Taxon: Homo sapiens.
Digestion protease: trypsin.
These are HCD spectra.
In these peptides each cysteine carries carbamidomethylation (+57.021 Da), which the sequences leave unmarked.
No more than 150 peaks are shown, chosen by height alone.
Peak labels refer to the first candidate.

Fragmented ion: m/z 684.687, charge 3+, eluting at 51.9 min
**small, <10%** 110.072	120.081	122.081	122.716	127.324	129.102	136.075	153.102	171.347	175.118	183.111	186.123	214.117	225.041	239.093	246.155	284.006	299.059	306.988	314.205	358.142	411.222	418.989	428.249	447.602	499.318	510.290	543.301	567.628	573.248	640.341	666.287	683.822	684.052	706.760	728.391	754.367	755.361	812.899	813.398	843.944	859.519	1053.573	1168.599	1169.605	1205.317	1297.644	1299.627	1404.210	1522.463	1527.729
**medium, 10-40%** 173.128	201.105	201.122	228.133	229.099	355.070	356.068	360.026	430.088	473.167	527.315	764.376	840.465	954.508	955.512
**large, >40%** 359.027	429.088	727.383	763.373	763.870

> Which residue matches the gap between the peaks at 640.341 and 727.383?
The two peaks differ by 87.042; this matches serine (S), residue mass 87.032.

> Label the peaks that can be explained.
175.118 y_1 +R | 246.155 y_2 +A | 640.341 y_6 | 727.383 y_7 +S | 840.465 y_8 +L | 954.508 y_9 +N | 1053.573 y_10 +V | 1168.599 y_11 +D | 1297.644 y_12 +E | 763.373 y_14²⁺ +PM | 812.899 y_15²⁺ +V | 201.122 b_2 +SL | 314.205 b_3 +L | 428.249 b_4 +N | 527.315 b_5 +V | 754.367 y_14-H2O²⁺ | 183.111 b_2-H2O | 411.222 b_4-NH3 | 510.290 b_5-NH3 | 173.128 a_2 | 499.318 a_5 | 186.123 int(NV-CO) | 201.105 int(PM-CO) | 214.117 int(NV) | 228.133 int(LN) | 229.099 int(PM) | 358.142 int(PME) | 473.167 int(PMED) | 110.072 immonium H | 728.391 y_7 M+1 | 763.870 y_14²⁺ M+1 | 764.376 y_14²⁺ M+2 | 813.398 y_15²⁺ M+1 | 955.512 y_9 M+1 | 1169.605 y_11 M+1

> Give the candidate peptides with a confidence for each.
SLLNVPMEDVNLSSGHIAR [very strong]

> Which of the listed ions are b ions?
b2, b3, b4 and b5.

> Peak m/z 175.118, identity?
m/z 175.118 is assigned as y_1, that is, the last residue (R), charge 1+.